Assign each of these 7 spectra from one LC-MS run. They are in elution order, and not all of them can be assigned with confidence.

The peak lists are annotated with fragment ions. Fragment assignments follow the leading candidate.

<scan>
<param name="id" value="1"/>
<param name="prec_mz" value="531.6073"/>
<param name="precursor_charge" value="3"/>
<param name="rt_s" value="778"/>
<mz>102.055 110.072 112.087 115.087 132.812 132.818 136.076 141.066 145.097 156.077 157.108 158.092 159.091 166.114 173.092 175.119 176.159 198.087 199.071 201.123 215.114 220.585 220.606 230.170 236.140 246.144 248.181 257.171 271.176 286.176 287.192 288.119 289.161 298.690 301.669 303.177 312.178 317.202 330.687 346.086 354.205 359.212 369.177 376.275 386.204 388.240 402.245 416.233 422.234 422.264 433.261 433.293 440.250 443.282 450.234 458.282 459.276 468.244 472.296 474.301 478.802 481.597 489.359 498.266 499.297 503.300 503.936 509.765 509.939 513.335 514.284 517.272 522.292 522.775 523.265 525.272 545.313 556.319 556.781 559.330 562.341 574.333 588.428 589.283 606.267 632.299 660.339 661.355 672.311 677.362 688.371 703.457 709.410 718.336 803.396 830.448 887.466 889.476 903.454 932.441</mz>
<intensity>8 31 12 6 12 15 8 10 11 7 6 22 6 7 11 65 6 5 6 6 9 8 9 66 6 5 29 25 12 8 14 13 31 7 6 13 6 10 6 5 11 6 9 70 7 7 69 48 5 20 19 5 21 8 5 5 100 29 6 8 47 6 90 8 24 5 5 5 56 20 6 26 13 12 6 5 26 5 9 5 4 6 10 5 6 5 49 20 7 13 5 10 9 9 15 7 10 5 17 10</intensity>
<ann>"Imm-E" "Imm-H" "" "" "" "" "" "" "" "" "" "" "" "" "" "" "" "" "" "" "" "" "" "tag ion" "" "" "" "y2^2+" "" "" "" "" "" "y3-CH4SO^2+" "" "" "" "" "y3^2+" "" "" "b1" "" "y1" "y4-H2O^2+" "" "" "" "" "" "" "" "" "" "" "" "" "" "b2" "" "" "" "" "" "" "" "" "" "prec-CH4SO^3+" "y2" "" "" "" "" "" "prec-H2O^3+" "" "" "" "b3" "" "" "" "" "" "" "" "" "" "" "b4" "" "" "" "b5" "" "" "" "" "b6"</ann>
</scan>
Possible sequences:
1) (tmt)-EISEDEM(ox)HK(tmt) via the M+1 peak (0.90)
Modifications: a TMT 6/10/11-plex tag on the N-terminus, oxidation on M7 and a TMT 6/10/11-plex tag on K9

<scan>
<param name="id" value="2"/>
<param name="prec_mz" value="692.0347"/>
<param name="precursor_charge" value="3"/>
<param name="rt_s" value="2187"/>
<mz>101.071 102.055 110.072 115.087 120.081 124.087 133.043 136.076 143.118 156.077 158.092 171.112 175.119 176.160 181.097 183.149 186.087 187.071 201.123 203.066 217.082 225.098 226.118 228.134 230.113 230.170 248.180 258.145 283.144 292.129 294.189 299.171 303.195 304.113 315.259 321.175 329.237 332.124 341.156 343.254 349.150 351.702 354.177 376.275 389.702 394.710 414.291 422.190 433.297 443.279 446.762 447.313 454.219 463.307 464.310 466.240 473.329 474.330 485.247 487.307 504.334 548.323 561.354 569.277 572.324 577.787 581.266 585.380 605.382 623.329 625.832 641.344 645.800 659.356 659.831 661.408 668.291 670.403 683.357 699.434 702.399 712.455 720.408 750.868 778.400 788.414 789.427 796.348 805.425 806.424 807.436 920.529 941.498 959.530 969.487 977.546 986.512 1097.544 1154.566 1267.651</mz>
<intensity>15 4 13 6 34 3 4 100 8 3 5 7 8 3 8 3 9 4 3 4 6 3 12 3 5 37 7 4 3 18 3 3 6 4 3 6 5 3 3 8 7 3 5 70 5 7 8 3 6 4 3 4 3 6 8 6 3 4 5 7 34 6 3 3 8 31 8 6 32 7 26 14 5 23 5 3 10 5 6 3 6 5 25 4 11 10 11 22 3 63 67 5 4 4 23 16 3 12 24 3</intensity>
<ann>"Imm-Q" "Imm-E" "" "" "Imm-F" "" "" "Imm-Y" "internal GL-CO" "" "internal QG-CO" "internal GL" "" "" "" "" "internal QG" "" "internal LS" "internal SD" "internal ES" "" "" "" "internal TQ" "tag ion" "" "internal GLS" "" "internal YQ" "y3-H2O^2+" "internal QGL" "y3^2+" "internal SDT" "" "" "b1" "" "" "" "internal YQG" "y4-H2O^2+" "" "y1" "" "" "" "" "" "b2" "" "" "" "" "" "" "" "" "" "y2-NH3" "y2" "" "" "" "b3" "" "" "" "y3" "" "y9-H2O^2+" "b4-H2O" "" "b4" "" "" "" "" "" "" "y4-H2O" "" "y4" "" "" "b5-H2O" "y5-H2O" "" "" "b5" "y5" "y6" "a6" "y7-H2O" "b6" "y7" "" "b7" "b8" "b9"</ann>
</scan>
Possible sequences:
1) (tmt)-VNESFYQGLSDTQK(tmt) (0.99)
Modifications: a TMT 6/10/11-plex tag on the N-terminus and a TMT 6/10/11-plex tag on K14

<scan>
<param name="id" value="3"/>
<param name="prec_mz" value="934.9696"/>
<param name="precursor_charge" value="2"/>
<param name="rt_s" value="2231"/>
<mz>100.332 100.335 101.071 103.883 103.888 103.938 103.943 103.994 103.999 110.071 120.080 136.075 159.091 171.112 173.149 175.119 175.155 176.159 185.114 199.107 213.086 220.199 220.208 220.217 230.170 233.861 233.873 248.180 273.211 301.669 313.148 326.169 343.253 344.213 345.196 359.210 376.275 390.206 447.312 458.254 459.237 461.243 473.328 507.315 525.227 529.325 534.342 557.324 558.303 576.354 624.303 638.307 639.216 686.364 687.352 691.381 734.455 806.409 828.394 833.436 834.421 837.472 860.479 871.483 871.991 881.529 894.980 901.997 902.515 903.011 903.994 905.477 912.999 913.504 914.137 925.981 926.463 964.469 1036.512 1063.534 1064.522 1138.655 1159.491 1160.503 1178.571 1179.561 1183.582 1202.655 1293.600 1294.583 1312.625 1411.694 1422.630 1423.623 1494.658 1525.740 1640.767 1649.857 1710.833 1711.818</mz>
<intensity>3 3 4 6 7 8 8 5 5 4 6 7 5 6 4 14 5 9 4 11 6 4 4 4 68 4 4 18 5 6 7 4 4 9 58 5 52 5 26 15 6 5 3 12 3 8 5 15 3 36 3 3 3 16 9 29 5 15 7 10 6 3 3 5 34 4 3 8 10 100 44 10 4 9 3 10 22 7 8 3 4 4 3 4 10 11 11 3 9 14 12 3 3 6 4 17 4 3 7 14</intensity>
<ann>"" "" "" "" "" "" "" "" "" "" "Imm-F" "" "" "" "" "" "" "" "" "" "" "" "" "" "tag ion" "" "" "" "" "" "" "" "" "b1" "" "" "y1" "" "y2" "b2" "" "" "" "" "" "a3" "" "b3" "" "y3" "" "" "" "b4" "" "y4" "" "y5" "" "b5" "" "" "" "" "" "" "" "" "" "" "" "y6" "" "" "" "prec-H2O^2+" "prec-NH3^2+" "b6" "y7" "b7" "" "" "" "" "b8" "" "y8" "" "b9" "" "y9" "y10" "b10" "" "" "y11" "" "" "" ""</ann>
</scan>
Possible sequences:
1) (tmt)-NNVEFMVDDEAK(tmt) (0.90)
Modifications: a TMT 6/10/11-plex tag on the N-terminus and a TMT 6/10/11-plex tag on K12

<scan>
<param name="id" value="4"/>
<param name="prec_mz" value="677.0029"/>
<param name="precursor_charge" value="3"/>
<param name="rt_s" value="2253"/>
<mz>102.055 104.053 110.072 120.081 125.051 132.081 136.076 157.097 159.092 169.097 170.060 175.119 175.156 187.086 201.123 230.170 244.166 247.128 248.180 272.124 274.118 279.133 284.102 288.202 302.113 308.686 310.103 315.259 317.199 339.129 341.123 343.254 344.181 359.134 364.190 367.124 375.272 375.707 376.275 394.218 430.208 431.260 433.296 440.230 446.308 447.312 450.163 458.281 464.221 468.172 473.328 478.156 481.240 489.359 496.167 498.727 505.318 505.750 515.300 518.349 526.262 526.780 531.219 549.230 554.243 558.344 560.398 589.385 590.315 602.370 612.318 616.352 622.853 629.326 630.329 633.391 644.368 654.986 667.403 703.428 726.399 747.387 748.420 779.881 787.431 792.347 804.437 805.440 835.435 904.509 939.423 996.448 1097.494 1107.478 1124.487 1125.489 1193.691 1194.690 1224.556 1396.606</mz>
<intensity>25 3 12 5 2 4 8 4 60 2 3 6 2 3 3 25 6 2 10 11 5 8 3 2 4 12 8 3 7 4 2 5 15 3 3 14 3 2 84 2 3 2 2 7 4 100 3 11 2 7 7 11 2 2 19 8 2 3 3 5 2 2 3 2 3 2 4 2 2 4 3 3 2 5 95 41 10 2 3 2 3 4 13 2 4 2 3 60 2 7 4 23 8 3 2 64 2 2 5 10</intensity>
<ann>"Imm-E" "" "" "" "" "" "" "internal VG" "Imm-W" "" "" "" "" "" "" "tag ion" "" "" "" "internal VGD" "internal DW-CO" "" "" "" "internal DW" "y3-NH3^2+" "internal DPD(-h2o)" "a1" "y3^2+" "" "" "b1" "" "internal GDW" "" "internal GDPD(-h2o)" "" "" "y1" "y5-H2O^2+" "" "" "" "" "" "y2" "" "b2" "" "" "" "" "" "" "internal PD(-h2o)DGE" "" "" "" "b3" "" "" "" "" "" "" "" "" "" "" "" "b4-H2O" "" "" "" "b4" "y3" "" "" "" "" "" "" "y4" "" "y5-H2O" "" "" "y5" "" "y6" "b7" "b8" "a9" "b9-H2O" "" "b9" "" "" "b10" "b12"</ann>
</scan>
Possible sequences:
1) (tmt)-IDGDPD(-h2o)DGEVGDWAK(tmt) (0.45)
2) (tmt)-IDGDPDD(-h2o)GEVGDWAK(tmt) (0.45)
The fragments leave the site open.

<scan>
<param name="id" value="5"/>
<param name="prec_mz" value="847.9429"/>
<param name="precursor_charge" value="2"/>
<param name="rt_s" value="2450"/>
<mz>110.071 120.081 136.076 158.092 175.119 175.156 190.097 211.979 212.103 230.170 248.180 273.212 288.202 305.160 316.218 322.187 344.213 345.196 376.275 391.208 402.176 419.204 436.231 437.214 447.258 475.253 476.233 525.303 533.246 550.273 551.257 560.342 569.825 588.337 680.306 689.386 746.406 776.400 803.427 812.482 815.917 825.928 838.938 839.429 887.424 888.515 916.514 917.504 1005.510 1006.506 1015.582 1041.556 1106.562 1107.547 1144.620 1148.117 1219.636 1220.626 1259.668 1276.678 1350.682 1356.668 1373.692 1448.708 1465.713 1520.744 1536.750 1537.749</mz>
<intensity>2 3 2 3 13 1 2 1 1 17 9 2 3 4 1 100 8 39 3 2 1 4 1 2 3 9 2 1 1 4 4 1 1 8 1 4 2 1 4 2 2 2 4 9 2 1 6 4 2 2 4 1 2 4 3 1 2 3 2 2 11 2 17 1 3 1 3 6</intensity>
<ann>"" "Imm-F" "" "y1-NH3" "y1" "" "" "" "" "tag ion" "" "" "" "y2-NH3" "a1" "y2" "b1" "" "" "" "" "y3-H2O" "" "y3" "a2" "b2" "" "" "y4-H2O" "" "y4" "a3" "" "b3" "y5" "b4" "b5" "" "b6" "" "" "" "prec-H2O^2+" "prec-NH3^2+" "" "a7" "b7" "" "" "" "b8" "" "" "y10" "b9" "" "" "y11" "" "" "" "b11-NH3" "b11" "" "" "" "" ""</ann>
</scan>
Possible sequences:
1) (tmt)-NMLTGGIVENN(deam)FR (0.98)
Modifications: a TMT 6/10/11-plex tag on the N-terminus and deamidation on N11

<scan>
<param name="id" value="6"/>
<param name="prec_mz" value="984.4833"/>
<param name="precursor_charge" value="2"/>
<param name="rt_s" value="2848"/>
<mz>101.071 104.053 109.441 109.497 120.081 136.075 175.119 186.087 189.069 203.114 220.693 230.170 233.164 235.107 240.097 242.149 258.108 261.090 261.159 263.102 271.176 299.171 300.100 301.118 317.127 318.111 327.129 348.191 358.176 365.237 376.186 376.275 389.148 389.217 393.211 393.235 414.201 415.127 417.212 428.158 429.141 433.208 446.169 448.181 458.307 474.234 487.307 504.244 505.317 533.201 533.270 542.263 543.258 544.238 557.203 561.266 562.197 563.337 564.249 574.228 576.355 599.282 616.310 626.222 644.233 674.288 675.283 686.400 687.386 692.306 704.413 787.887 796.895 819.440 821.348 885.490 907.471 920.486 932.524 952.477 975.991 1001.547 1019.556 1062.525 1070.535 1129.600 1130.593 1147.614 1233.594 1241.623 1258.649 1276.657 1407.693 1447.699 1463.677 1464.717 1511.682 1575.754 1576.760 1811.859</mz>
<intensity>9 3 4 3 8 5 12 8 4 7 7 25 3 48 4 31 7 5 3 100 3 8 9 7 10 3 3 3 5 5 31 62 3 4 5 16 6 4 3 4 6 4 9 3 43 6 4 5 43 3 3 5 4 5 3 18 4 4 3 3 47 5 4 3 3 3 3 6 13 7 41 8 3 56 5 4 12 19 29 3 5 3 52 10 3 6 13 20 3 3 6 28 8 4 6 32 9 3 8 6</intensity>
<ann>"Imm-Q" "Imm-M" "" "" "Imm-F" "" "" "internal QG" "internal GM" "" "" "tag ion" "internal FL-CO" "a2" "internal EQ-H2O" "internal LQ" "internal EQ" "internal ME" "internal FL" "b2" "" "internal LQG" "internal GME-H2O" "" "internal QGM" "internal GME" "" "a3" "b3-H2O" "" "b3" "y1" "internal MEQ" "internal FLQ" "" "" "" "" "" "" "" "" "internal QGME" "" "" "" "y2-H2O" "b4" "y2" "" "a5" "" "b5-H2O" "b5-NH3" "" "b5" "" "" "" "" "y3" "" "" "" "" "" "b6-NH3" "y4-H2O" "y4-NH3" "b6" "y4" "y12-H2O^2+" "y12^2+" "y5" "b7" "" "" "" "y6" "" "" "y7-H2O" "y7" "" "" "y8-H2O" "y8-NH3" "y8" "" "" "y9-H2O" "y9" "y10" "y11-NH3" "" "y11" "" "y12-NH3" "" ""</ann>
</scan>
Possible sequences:
1) DFLQGMEQSLDQAEK(tmt) (0.99)
Modifications: a TMT 6/10/11-plex tag on K15

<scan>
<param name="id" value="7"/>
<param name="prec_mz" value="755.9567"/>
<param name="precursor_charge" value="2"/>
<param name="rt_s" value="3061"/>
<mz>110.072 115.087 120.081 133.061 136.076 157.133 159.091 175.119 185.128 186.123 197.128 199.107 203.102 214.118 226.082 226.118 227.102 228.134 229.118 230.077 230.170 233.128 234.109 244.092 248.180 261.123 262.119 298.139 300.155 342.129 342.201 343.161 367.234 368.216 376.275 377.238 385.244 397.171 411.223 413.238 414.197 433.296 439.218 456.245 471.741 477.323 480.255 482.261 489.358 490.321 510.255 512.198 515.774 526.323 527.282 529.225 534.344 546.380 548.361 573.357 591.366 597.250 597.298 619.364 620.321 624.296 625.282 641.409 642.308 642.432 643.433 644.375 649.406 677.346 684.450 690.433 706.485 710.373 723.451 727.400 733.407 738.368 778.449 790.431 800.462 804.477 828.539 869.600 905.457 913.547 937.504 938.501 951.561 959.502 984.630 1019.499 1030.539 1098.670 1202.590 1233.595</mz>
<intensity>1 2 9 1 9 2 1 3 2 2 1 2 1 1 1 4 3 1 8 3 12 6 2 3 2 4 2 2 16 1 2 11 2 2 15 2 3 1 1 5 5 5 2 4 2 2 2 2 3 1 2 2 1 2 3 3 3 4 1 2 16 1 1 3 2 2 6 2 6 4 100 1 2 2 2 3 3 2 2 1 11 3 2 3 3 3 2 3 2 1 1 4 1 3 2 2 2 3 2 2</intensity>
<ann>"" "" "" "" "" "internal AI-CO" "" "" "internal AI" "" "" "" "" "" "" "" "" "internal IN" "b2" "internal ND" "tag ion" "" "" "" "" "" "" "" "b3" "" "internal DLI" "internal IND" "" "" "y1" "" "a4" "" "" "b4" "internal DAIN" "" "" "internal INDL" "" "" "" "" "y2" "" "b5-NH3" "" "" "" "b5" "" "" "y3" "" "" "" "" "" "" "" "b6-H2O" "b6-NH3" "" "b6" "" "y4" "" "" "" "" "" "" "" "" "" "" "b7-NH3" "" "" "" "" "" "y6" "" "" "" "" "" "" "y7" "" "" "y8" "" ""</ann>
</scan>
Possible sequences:
1) LDAINDLIPGLK(tmt) (0.99)
Modifications: a TMT 6/10/11-plex tag on K12

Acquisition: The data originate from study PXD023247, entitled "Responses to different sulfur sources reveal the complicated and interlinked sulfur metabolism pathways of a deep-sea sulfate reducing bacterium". The sample originates from Oceanidesulfovibrio marinus. Recorded for this sample: run type: fraction series; strain: CS1; material: cells. Digestion enzyme: trypsin. Tandem mass spectra were obtained on Q Exactive Plus by means of HCD fragmentation.